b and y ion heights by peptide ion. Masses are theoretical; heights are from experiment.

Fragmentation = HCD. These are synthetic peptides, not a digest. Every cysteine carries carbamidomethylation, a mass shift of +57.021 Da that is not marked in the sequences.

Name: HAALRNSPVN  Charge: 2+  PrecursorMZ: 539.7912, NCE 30
[
133.061 57.0 [y1]
209.103 84.0 [b2]
329.182 14.0 [y3]
375.704 22.0 [b7 2+]
424.230 22.0 [b8 2+]
473.764 67.0 [b9 2+]
530.257 8.0 [y5]
750.401 18.0 [b7]
799.442 13.0 [y7]
870.479 100.0 [y8]
941.516 57.0 [y9]
]

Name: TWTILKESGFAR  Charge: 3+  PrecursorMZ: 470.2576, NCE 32
[
175.119 16.0 [y1]
246.156 7.0 [y2]
288.134 39.0 [b2]
393.224 6.0 [y3]
397.711 35.0 [y7 2+]
450.246 20.0 [y4]
454.253 42.0 [y8 2+]
510.795 13.0 [y9 2+]
537.278 57.0 [y5]
561.319 65.0 [y10 2+]
654.359 9.0 [y11 2+]
666.321 100.0 [y6]
794.416 65.0 [y7]
907.500 67.0 [y8]
1020.584 3.0 [y9]
]

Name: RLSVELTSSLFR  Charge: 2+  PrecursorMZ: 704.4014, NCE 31
[
175.119 100.0 [y1]
322.187 7.0 [y2]
400.237 9.0 [b7 2+]
585.336 40.0 [b5]
698.420 11.0 [b6]
710.383 26.0 [y6]
799.467 10.0 [b7]
823.467 36.0 [y7]
886.499 13.0 [b8]
952.510 22.0 [y8]
973.531 34.0 [b9]
1086.615 62.0 [b10]
1138.610 23.0 [y10]
1233.684 42.0 [b11]
1251.694 57.0 [y11]
]

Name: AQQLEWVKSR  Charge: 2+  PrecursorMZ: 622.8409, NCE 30
[
175.119 11.0 [y1]
200.103 62.0 [b2]
262.151 20.0 [y2]
328.162 47.0 [b3]
390.246 27.0 [y3]
441.246 10.0 [b4]
459.264 5.0 [y7 2+]
489.314 24.0 [y4]
523.293 30.0 [y8 2+]
570.288 13.0 [b5]
587.322 11.0 [y9 2+]
675.394 66.0 [y5]
756.367 5.0 [b6]
804.436 85.0 [y6]
855.436 7.0 [b7]
917.520 77.0 [y7]
1045.579 100.0 [y8]
]

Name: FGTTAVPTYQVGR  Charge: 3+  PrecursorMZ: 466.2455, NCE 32
[
175.119 21.9 [y1]
205.097 14.6 [b2]
232.140 36.6 [y2]
306.145 7.3 [b3]
311.669 4.9 [y5 2+]
331.209 65.9 [y3]
410.719 73.2 [y7 2+]
459.267 87.8 [y4]
478.230 14.6 [b5]
577.298 14.6 [b6]
622.331 100.0 [y5]
723.378 73.2 [y6]
820.431 75.6 [y7]
]

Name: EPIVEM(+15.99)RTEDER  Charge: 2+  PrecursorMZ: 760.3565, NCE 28
[
175.119 10.0 [y1]
304.162 100.0 [y2]
419.188 4.0 [y3]
476.711 4.0 [y7 2+]
568.298 1.0 [b5]
590.767 1.0 [y9 2+]
647.309 2.0 [y10 2+]
649.279 2.0 [y5]
695.835 38.0 [y11 2+]
952.415 1.0 [y7]
1101.525 2.0 [b9]
1216.551 42.0 [b10]
1345.594 3.0 [b11]
]

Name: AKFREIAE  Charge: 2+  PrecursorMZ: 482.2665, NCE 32
[
148.060 36.0 [y1]
200.139 9.0 [b2]
219.098 25.0 [y2]
316.679 6.0 [b5 2+]
347.208 2.0 [b3]
373.221 12.0 [b6 2+]
408.740 9.0 [b7 2+]
446.748 16.0 [y7 2+]
503.309 3.0 [b4]
617.325 17.0 [y5]
632.352 17.0 [b5]
745.436 22.0 [b6]
764.394 100.0 [y6]
816.473 21.0 [b7]
892.489 4.0 [y7]
]

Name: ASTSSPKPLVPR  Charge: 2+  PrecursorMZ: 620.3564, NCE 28
[
159.076 5.0 [b2]
175.119 5.0 [y1]
260.124 4.0 [b3]
272.172 27.0 [y2]
347.156 3.0 [b4]
355.240 2.0 [y6 2+]
371.240 4.0 [y3]
403.766 14.0 [y7 2+]
434.188 5.0 [b5]
447.282 22.0 [y8 2+]
484.324 2.0 [y4]
490.798 25.0 [y9 2+]
541.322 45.0 [y10 2+]
581.377 64.0 [y5]
584.838 29.0 [y11 2+]
659.336 3.0 [b7]
709.472 7.0 [y6]
806.525 100.0 [y7]
869.473 2.0 [b9]
893.557 21.0 [y8]
968.541 14.0 [b10]
980.589 14.0 [y9]
1065.594 2.0 [b11]
1081.636 5.0 [y10]
]

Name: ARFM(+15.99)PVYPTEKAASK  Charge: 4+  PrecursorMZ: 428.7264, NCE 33
[
147.113 13.0 [y1]
188.111 2.0 [b3 2+]
228.146 22.0 [b2]
234.145 13.0 [y2]
252.661 2.0 [y5 2+]
261.628 28.0 [b4 2+]
277.824 1.0 [y8 3+]
305.182 10.0 [y3]
359.689 3.0 [b6 2+]
367.706 6.0 [y7 2+]
375.214 61.0 [b3]
376.219 30.0 [y4]
397.552 2.0 [y11 3+]
416.232 81.0 [y8 2+]
441.221 1.0 [b7 2+]
497.764 25.0 [y9 2+]
504.314 12.0 [y5]
522.249 100.0 [b4]
540.271 1.0 [b9 2+]
595.824 4.0 [y11 2+]
619.302 2.0 [b5]
633.357 12.0 [y6]
718.370 6.0 [b6]
734.404 26.0 [y7]
831.457 24.0 [y8]
994.520 6.0 [y9]
1093.589 1.0 [y10]
]

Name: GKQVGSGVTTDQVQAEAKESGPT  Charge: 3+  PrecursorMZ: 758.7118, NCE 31
[
186.124 21.0 [b2]
217.118 61.0 [y2]
274.140 15.0 [y3]
314.182 15.0 [b3]
345.177 3.0 [y7 2+]
361.172 6.0 [y4]
407.725 3.0 [b9 2+]
413.251 35.0 [b4]
445.217 2.0 [y9 2+]
470.272 9.0 [b5]
490.214 7.0 [y5]
509.246 9.0 [y10 2+]
515.762 13.0 [b11 2+]
557.304 15.0 [b6]
558.780 4.0 [y11 2+]
579.791 25.0 [b12 2+]
614.326 8.0 [b7]
618.309 41.0 [y6]
629.325 16.0 [b13 2+]
689.346 60.0 [y7]
693.355 6.0 [b14 2+]
713.394 34.0 [b8]
728.873 5.0 [b15 2+]
793.394 2.0 [b16 2+]
814.442 17.0 [b9]
818.389 62.0 [y8]
889.426 100.0 [y9]
915.489 8.0 [b10]
931.442 2.0 [y19 2+]
957.482 4.0 [b19 2+]
1000.998 4.0 [b20 2+]
1017.485 53.0 [y10]
1029.509 11.0 [b21 2+]
1030.516 27.0 [b11]
1116.553 15.0 [y11]
1158.575 33.0 [b12]
1257.643 21.0 [b13]
1359.639 2.0 [y13]
]

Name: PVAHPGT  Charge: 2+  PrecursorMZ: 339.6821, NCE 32
[
120.066 6.0 [y1]
177.087 5.0 [y2]
197.128 22.0 [b2]
203.116 6.0 [b4 2+]
251.642 5.0 [b5 2+]
268.166 22.0 [b3]
274.140 100.0 [y3]
280.153 2.0 [b6 2+]
405.224 38.0 [b4]
411.199 9.0 [y4]
482.236 9.0 [y5]
581.304 17.0 [y6]
]